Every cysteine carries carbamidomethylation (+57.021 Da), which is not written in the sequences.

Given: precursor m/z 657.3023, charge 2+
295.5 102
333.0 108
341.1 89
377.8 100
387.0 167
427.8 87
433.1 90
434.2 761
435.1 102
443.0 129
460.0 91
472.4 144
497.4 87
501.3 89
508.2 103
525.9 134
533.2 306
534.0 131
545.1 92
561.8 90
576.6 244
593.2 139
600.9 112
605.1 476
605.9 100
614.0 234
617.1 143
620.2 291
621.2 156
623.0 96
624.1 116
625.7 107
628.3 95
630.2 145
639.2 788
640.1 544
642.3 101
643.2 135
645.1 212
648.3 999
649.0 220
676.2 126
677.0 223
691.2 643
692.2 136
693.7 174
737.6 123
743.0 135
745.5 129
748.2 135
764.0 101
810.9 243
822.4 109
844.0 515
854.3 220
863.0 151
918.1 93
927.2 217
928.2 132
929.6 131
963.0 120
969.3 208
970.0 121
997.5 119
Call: ESQDYASVTTGR (0.99)
Modifications: none; Chemical formula: C53H84N16O23; Calculated mass: 1312.5895 Da; Backbone bonds with an ion: 7 of 11; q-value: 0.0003; Protein match: Eukaryotic translation initiation factor 3 subunit C (KP509_11G061000, A0A8T2TV75); Residues: 846-857; Taxon: Ceratopteris richardii; Measured neutral mass: 1312.590 Da; Stretches of unproven order: E1-Q3, T10-R12
Marked peaks:
295.5 102 none
333.0 108 y3+
341.1 89 none
377.8 100 none
387.0 167 none
427.8 87 y8++
433.1 90 none
434.2 761 y4+
435.1 102 y4+ isotope
443.0 129 b4-NH3+
460.0 91 b4+
472.4 144 none
497.4 87 none
501.3 89 none
508.2 103 none
525.9 134 none
533.2 306 y5+
534.0 131 y5+ isotope
545.1 92 none
561.8 90 none
576.6 244 none
593.2 139 none
600.9 112 none
605.1 476 b5-H2O+
605.9 100 none
614.0 234 none
617.1 143 none
620.2 291 y6+
621.2 156 y6+ isotope
623.0 96 b5+
624.1 116 none
625.7 107 none
628.3 95 none
630.2 145 none
639.2 788 none
640.1 544 none
642.3 101 none
643.2 135 none
645.1 212 none
648.3 999 parent-H2O++
649.0 220 none
676.2 126 b6-H2O+
677.0 223 none
691.2 643 y7+
692.2 136 y7+ isotope
693.7 174 none
737.6 123 none
743.0 135 none
745.5 129 none
748.2 135 none
764.0 101 none
810.9 243 none
822.4 109 none
844.0 515 none
854.3 220 y8+
863.0 151 none
918.1 93 none
927.2 217 none
928.2 132 none
929.6 131 none
963.0 120 none
969.3 208 y9+
970.0 121 none
997.5 119 none

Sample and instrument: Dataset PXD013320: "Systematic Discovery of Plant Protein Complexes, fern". Sample organism: Ceratopteris richardii. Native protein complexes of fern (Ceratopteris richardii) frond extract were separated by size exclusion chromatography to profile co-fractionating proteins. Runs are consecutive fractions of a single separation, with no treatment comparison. Experimental condition: run type: fraction series; material: frond extract; extract: native extract, size exclusion chromatography. Digestion protease: trypsin. Instrument of acquisition: Orbitrap Fusion. Fragment masses are of low resolution, good to about 0.5 m/z.